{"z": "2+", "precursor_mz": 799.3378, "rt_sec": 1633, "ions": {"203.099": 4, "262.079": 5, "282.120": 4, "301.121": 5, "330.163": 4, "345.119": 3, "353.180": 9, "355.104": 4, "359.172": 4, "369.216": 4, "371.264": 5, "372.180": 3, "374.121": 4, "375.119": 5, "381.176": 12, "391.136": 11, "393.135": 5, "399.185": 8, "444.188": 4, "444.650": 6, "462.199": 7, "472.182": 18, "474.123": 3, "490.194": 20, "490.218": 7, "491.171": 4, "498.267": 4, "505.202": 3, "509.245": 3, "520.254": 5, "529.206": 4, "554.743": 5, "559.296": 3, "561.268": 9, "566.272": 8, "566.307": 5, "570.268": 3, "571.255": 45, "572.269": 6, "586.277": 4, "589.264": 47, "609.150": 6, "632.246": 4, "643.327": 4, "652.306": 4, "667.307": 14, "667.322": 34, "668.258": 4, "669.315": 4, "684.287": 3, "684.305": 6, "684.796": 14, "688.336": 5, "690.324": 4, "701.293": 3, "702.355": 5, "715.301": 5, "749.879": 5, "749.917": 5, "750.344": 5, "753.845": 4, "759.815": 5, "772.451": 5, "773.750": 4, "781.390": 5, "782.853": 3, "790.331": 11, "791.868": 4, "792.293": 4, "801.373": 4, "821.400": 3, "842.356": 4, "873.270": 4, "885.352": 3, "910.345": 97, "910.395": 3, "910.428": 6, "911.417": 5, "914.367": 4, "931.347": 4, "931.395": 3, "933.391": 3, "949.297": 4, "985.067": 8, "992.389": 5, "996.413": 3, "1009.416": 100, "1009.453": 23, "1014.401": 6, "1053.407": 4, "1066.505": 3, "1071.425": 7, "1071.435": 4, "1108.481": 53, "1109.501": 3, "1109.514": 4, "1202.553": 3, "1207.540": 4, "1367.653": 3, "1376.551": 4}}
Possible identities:
#1 ETC(cam)VVVY(ph)TGYGNR [confident]
Matched intensity: 59%; Cleavages seen: 8 of 12; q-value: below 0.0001; Organism: Homo sapiens; Measured neutral mass: 1596.661 Da; Residues the ladder does not order: E1-T2, Y10-R13
Annotated peaks: y4 (509.245) | y5 (566.272) | y6 (667.322) | y7 (910.345) | y8 (1009.416) | y8²⁺ (505.202) | y9 (1108.481) | y9²⁺ (554.743) | y10 (1207.540) | y11²⁺ (684.287) | b3 (391.136) | b4 (490.194) | b5 (589.264) | b6 (688.336) | b7 (931.347) | y8-NH3 (992.389) | b4-H2O (472.182) | b5-H2O (571.255) | b8-H2O (1014.401) | b9-H2O (1071.425) | a2 (203.099) | a4 (462.199) | a5 (561.268) | p-H3PO4²⁺ (750.344) | p-H2O²⁺ (790.331) | int C(cam)VV (359.172)

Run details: Organism of origin: Homo sapiens. Sample details: strain: HEK293T; material: cell lysate; extract: TiO2 phosphopeptide enrichment. Enzymatic digestion was performed using trypsin.